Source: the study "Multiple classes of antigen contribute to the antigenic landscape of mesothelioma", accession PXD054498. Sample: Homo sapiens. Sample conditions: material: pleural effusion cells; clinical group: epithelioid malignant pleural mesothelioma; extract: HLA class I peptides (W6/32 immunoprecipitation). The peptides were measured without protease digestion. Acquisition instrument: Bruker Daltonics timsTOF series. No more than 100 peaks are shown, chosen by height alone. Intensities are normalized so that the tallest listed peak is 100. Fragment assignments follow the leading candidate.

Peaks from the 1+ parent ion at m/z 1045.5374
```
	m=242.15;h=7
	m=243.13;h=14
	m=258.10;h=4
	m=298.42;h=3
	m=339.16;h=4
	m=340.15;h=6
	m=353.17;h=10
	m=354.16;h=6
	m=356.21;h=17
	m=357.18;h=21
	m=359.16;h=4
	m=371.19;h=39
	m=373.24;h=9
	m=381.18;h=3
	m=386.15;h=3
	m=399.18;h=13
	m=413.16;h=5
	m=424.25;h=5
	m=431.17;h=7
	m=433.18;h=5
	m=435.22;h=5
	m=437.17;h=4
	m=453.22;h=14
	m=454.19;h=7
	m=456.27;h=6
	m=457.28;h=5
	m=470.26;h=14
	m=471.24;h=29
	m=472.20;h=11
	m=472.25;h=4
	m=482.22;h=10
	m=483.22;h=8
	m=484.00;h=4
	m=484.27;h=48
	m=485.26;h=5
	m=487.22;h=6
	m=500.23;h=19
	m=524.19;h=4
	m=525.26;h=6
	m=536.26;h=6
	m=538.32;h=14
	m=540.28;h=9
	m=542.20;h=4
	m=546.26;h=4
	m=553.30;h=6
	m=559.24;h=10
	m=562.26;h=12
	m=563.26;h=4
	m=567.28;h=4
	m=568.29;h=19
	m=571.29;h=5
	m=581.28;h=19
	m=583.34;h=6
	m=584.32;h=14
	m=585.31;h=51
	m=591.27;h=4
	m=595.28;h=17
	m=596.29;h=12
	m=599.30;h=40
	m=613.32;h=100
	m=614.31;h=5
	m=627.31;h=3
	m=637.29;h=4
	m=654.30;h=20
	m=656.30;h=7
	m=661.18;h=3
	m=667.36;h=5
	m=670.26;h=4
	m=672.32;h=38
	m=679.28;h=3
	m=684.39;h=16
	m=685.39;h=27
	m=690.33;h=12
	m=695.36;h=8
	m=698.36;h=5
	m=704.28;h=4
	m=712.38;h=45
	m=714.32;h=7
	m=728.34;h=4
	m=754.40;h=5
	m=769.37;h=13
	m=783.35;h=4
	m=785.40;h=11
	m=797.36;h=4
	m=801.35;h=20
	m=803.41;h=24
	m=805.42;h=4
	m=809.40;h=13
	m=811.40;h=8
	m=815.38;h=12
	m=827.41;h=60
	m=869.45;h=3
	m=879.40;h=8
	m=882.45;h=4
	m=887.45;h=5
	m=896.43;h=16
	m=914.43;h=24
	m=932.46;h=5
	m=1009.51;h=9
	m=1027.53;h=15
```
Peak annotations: y5 at 562.26 | y6 at 690.33 | y7 at 803.41 | y8 at 932.46 | b2 at 243.13 | b3 at 356.21 | b4 at 484.27 | b5 at 613.32 | b6 at 712.38 | b7 at 827.41 | b8 at 914.43 | y6-H2O at 672.32 | y7-H2O at 785.40 | b5-H2O at 595.28 | b6-NH3 at 695.36 | b7-H2O at 809.40 | b8-H2O at 896.43 | a4 at 456.27 | a5 at 585.31 | a6 at 684.39 | p-H2O at 1027.53 | internal-QEV-H2O at 339.16 | internal-ELQ-H2O at 353.17 | internal-QEV at 357.18 | internal-ELQ at 371.19 | internal-EVDS at 431.17 | internal-LQEV at 470.26 | internal-QEVD at 472.20 | internal-ELQE at 500.23 | y5 isotope at 563.26 | b5-H2O isotope at 596.29 | b5 isotope at 614.31
Peptide candidates:
- LELQEVDSL	very strong, 98%
Monoisotopic mass: 1044.5339 Da
Error: -3.6 ppm
Explained intensity: 56%
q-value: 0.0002
Residues whose order the peaks leave open: none